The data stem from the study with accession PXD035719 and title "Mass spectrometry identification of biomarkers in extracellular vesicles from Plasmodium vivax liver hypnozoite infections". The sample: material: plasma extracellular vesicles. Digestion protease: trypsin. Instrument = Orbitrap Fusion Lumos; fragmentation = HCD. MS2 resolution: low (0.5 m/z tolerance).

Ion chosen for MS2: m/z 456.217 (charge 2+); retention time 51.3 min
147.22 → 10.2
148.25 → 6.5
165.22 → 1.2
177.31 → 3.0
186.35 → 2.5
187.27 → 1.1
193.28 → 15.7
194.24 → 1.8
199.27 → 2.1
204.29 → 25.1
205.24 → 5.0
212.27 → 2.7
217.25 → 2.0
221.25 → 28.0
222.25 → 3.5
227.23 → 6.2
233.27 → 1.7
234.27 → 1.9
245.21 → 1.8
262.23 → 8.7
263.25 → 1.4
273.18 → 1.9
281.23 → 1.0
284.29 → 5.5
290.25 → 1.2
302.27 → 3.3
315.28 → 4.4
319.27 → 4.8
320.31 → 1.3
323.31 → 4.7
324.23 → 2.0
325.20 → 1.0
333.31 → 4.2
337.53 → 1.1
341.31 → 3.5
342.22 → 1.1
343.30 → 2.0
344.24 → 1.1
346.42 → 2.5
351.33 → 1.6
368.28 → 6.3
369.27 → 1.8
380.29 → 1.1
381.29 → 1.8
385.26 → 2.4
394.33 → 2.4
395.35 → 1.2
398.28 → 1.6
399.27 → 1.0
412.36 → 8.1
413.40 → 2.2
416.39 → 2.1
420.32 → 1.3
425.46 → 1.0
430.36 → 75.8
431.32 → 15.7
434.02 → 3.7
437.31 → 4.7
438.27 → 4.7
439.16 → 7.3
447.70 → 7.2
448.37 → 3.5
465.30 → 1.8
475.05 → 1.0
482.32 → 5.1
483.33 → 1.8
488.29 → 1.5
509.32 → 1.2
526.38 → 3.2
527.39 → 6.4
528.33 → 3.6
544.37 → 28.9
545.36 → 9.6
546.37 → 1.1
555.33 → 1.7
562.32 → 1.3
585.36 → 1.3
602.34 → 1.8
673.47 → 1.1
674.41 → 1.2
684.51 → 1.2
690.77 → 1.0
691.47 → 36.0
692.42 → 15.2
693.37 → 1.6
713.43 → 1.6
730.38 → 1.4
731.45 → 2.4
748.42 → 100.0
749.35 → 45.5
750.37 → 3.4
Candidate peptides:
  YGFNPEGK (confidence 99%)
Calculated mass: 910.4185 Da; Intensity explained: 72%; Bond coverage: 7 of 7; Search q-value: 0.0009; Observed mass: 910.419 Da; Order not shown by the fragments: none
Peak assignments: y1 +K (147.22); y2 +G (204.29); y3 +E (333.31); y4 +P (430.36); y5 +N (544.37); y6 +F (691.47); y7 +G (748.42); b2 +YG (221.25); b3 +F (368.28); b4 +N (482.32); y3-H2O (315.28); y4-H2O (412.36); y5-H2O (526.38); y5-NH3 (527.39); y7-NH3 (731.45); a2 (193.28); b3 iso1 (369.27); y4 iso1 (431.32); b4 iso1 (483.33); y5 iso1 (545.36); y6 iso1 (692.42); y7 iso1 (749.35)